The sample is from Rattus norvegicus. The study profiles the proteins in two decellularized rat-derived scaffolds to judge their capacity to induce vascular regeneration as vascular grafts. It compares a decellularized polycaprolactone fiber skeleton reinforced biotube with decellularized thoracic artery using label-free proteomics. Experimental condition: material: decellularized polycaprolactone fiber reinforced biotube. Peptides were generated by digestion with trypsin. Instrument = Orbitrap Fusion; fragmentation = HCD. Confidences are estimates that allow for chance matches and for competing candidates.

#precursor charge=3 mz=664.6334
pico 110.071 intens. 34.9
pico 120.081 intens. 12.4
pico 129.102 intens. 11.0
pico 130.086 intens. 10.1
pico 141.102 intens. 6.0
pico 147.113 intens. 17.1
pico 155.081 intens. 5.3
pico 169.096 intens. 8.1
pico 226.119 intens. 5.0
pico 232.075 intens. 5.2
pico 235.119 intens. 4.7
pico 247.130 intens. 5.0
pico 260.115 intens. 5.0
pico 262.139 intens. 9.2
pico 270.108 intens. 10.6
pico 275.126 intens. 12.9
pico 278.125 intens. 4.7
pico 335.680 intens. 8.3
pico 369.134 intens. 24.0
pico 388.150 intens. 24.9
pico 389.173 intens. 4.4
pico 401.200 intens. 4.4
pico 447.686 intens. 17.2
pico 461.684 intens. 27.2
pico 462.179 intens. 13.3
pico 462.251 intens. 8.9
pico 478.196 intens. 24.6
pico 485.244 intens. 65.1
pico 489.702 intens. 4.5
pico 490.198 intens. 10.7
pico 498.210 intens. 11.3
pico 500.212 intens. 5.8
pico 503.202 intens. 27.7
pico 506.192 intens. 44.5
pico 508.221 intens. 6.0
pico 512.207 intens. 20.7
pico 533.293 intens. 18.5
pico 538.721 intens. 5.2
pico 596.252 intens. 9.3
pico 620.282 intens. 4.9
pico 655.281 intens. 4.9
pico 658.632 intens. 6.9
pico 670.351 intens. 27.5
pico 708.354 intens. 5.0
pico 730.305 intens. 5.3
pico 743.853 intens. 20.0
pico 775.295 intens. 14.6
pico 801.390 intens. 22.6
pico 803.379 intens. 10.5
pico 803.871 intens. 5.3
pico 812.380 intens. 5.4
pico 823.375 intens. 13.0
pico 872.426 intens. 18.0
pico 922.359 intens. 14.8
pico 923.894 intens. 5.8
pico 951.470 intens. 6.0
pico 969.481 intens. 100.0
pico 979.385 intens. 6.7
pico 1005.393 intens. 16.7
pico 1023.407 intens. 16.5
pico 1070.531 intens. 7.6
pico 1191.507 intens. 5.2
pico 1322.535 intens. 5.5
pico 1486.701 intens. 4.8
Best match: AC[Carbamidomethyl]HHPGDFTPAMHASLDK
Conf.: firm
Modifications: carbamidomethylation on C2 | Elemental formula: C85H126N26O26S2 | Error: +0.3 ppm | Share of listed intensity explained: 85% | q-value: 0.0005
Fragment ions:
- 147.113: y1
- 262.139: y2
- 462.251: y4
- 533.293: y5
- 670.351: y6
- 335.680: y6 2+
- 801.390: y7
- 401.200: y7 2+
- 872.426: y8
- 969.481: y9
- 485.244: y9 2+
- 1070.531: y10
- 1486.701: y14
- 743.853: y14 2+
- 812.380: y15 2+
- 232.075: b2
- 369.134: b3
- 506.192: b4
- 775.295: b7
- 388.150: b7 2+
- 922.359: b8
- 461.684: b8 2+
- 1023.407: b9
- 512.207: b9 2+
- 1191.507: b11
- 596.252: b11 2+
- 1322.535: b12
- 730.305: b13 2+
- 129.102: y1-H2O
- 130.086: y1-NH3
- 951.470: y9-H2O
- 803.379: y15-H2O 2+
- 803.871: y15-NH3 2+
- 1005.393: b9-H2O
- 503.202: b9-H2O 2+
- 478.196: a4
- 658.632: prec-H2O 3+
- 141.102: int. PA-CO
- 155.081: int. PG
- 169.096: int. PA
- 235.119: int. HP
- 247.130: int. HH-CO
- 270.108: int. PGD
- 275.126: int. HH
- 110.071: imm H
- 120.081: imm F